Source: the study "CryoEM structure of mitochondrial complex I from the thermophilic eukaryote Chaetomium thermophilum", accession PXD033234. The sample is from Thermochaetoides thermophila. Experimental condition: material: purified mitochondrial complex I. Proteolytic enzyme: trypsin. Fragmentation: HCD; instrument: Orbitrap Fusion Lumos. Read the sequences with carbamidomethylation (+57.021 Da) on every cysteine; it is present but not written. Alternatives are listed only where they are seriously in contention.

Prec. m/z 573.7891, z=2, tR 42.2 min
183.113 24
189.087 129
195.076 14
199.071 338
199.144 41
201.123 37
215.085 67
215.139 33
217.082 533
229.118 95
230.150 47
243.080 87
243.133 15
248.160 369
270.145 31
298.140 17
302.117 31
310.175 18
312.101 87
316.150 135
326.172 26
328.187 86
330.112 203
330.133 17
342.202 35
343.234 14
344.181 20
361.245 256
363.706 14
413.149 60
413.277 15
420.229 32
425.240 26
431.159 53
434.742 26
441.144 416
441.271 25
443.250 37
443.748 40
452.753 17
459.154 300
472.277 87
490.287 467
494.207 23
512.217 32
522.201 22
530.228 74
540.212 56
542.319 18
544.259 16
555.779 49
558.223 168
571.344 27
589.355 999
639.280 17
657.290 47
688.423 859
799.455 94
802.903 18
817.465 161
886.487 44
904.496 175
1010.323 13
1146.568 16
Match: (pyro)-QMSEVVEITK
Estimated confidence: firm
Modifications: cyclisation to pyroglutamate on the N-terminus | Monoisotopic mass: 1145.5638 Da | Share of listed intensity explained: 94% | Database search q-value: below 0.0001 | Organism: Chaetomium thermophilum | Observed mass: 1145.564 Da | Residues the ladder does not order: Q1-M2, T9-K10
Peak assignments:
| m/z | ion |
|---|---|
| 589.355 | y5 |
| 688.423 | y6 |
| 217.082 | int(SE) |
| 490.287 | y4 |
| 441.144 | b4-H2O |
| 248.160 | y2 |
| 199.071 | int(SE-H2O) |
| 459.154 | b4 |
| 361.245 | y3 |
| 330.112 | b3 |
| 904.496 | y8 |
| 558.223 | b5 |
| 817.465 | y7 |
| 316.150 | int(SEV) |
| 189.087 | int(SE-CO) |
| 229.118 | int(EV) |
| 799.455 | y7-H2O |
| 243.080 | b2 |
| 312.101 | b3-H2O |
| 472.277 | y4-H2O |
| 328.187 | int(EVV) |
| 530.228 | a5 |
| 215.085 | a2 |
| 540.212 | b5-H2O |
| 431.159 | a4 |
| 230.150 | y2-H2O |
| 657.290 | b6 |
| 886.487 | y8-H2O |
| 199.144 | int(VV) |
| 443.748 | y8-H2O++ |
| 201.123 | int(EV-CO) |
| 443.250 | int(VEIT) |
| 342.202 | int(VEI) |
| 215.139 | int(IT) |
| 302.117 | a3 |
| 571.344 | y5-H2O |
| 326.172 | int(EIT-H2O) |
| 441.271 | int(VVEI) |
| 344.181 | int(EIT) |
| 310.175 | int(EVV-H2O) |
| 298.140 | int(SEV-H2O) |
| 639.280 | b6-H2O |
| 452.753 | y8++ |
| 1146.568 | parent |
| 243.133 | int(EI) |
| 343.234 | y3-H2O |